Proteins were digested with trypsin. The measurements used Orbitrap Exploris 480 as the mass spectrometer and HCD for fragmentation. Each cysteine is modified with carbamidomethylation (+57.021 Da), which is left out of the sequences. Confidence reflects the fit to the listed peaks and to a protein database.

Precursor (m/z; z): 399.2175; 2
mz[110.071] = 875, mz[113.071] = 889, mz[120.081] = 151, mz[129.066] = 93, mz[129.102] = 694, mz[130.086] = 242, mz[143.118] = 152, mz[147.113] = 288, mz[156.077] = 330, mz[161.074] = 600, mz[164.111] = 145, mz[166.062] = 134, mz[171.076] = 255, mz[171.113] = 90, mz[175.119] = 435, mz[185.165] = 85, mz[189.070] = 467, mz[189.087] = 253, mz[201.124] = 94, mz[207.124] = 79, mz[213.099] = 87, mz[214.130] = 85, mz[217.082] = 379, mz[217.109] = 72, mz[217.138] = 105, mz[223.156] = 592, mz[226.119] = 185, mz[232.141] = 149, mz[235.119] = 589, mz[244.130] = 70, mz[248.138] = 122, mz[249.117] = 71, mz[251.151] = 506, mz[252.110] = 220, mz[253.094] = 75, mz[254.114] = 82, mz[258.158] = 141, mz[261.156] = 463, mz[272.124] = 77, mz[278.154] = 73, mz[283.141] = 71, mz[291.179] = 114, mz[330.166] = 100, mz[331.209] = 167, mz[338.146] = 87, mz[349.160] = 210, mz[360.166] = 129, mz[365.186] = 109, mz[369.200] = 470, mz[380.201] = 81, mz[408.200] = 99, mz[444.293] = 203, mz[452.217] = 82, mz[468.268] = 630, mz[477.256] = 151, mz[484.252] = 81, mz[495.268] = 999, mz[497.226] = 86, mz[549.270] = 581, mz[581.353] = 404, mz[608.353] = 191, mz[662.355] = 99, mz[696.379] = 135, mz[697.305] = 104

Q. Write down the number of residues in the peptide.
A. Peptide length = 7 residues.

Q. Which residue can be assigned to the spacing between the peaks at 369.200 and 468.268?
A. The spacing of 99.068 matches valine (V), whose residue mass is 99.068.

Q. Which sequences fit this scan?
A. TDLVGRH, probability 0.98

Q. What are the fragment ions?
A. Imm-H = 110.071, y1 = 156.077, a2 = 189.087, b2 = 217.082, y5^2 = 291.179, b3 = 330.166, y3 = 369.200, y4 = 468.268, y5 = 581.353, y6 = 696.379

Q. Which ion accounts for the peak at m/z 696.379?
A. Peak at m/z 696.379, assigned y6: the last 6 residues (DLVGRH), charge 1+.

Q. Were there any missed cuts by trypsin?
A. 1 found, after R6.

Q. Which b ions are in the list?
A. b2 and b3.